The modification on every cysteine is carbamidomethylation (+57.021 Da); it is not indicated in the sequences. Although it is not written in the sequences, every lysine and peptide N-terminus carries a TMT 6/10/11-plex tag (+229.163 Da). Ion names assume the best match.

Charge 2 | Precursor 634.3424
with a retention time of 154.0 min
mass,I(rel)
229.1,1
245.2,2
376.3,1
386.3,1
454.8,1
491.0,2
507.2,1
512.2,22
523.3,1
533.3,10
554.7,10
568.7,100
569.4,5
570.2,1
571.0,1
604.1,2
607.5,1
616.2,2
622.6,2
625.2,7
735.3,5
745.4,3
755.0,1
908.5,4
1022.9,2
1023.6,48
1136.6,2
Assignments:
| m/z | ion |
|---|---|
| 245.2 | y2 |
| 735.3 | y6 |
| 386.3 | b2 |
| 533.3 | b3 |
| 745.4 | b5 |
| 908.5 | b6 |
| 1023.6 | b7 |
| 1136.6 | b8 |
| 625.2 | p-H2O(2+) |
Candidates, best first: {"GVFPDYDIL": "very strong, 99%"}
Modified residues: only the fixed ones
Formula: C58[13C]4H91N10[15N]O17
Matched intensity: 35%
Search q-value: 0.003
Precursor neutral mass: 1266.670 Da
Peptide ends: one end was not made by the enzyme

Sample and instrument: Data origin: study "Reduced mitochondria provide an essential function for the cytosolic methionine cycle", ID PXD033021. Taxon: Paratrimastix pyriformis. Conditions of this sample: material: cells; tmt channels: differential centrifugation subcellular fractions (LOPIT). The protease used was trypsin. Fragmentation by CID; spectra measured on Orbitrap Fusion. Fragment tolerance: 0.5 m/z.